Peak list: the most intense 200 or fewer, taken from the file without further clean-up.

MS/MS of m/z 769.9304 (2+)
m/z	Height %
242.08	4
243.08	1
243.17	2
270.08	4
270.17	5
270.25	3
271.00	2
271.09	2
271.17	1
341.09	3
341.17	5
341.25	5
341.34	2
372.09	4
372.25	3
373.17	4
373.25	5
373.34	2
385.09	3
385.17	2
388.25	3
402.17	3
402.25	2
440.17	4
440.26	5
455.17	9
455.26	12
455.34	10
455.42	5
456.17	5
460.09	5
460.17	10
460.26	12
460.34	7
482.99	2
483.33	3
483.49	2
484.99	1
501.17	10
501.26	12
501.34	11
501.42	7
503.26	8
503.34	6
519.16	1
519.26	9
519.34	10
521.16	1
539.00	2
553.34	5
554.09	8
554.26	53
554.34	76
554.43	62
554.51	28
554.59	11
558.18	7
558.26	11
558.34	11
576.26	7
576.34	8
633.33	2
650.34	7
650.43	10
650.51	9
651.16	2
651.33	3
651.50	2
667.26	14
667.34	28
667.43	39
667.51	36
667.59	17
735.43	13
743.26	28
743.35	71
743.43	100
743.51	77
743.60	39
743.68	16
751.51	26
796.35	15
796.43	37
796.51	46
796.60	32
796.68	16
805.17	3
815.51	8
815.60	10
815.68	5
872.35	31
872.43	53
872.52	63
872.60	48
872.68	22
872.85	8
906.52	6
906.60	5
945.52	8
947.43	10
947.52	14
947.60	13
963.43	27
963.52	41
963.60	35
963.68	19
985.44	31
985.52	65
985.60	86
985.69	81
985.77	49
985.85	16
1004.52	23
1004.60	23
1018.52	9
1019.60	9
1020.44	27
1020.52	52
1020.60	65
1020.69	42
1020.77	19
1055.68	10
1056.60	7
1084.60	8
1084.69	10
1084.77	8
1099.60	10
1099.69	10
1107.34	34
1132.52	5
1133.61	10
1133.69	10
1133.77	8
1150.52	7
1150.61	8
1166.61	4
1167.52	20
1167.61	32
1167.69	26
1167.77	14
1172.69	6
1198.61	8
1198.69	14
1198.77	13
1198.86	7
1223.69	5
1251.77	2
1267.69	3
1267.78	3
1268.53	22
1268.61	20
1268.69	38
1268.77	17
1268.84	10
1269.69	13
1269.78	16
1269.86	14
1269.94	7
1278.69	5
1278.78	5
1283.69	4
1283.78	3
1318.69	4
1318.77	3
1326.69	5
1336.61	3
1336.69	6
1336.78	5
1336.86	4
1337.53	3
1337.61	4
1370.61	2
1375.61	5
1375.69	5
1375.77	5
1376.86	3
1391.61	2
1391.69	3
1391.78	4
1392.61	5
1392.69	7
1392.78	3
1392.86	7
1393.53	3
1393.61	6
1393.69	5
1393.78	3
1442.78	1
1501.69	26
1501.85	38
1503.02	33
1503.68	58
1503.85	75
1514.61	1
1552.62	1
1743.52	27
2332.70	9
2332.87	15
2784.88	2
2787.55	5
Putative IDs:
- (cam)-VLANVIEPSVGVER (40%)
Neutral mass: 1537.846 Da
Peak identities: b2+ (270.17); b3+ (341.17); y7++ (372.25); b4+ (455.26); y4+ (460.26); b5+ (554.34); b6-NH3+ (650.43); b6+ (667.43); y7+ (743.43); b7+ (796.51); y8+ (872.52); b9-NH3+ (963.60); y9+ (985.60); y10+ (1084.69); y11+ (1198.69); y12-H2O+ (1251.77); a13+ (1336.78)

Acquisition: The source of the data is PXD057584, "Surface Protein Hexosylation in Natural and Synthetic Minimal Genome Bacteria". Species in the dataset: Mycoplasmoides genitalium G37 and Mycoplasma mycoides subsp. capri str. GM12. Stationary-phase cells grown in SP4 with maltose, PBS-washed, osmotically lysed, membranes pelleted at 36,000 x g; Rapigest, reduction/alkylation, trypsin/Lys-C digest, C18 cleanup; nanoLC C18 on Orbitrap Velos Pro, top-18 CID DDA. Experimental condition: strain: JCVI-Syn3A; material: membrane-enriched cell fraction; genotype: synthetic minimal genome; medium: SP4 medium with 3 mg/mL maltose; time: stationary phase; extract: trypsin/Lys-C digest, C18 cleanup. The sample was digested using trypsin. For these measurements the instrument was LTQ Orbitrap Velos Pro. Fragment masses are of low resolution, good to about 0.5 m/z.